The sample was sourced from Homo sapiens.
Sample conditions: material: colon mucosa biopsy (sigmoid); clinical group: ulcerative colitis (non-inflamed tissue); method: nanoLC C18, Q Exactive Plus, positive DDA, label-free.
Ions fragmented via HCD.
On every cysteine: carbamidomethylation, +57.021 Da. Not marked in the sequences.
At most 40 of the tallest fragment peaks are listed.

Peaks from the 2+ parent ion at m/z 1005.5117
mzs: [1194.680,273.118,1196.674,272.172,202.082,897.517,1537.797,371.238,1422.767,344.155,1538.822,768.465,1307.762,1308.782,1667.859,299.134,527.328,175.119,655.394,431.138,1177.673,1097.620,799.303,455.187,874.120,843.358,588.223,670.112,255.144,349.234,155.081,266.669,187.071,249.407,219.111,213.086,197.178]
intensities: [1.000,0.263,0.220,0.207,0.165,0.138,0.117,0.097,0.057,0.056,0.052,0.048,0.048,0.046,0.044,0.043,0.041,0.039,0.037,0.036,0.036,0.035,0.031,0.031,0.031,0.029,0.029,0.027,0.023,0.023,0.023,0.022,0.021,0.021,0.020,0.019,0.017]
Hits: {"SNAAEDDLPTVELQGVVPR": "99%"}
Precursor mass error: +1.1 ppm; Protein: Coagulation factor XIII A chain (F13A1, P00488); Position in protein: 20-38; Neutral mass: 2009.009 Da; Order not shown by the fragments: S1-N2, T10-V11, G15-V16
Identified fragments:
mz,ion
175.119,y1
272.172,y2
371.238,y3
527.328,y5
655.394,y6
768.465,y7
897.517,y8
1097.620,y10
1194.680,y11
1307.762,y12
1422.767,y13
1537.797,y14
202.082,b2
273.118,b3
344.155,b4
588.223,b6
255.144,y2-NH3
1177.673,y11-NH3
455.187,b5-H2O
799.303,b8-NH3
431.138,internal AEDD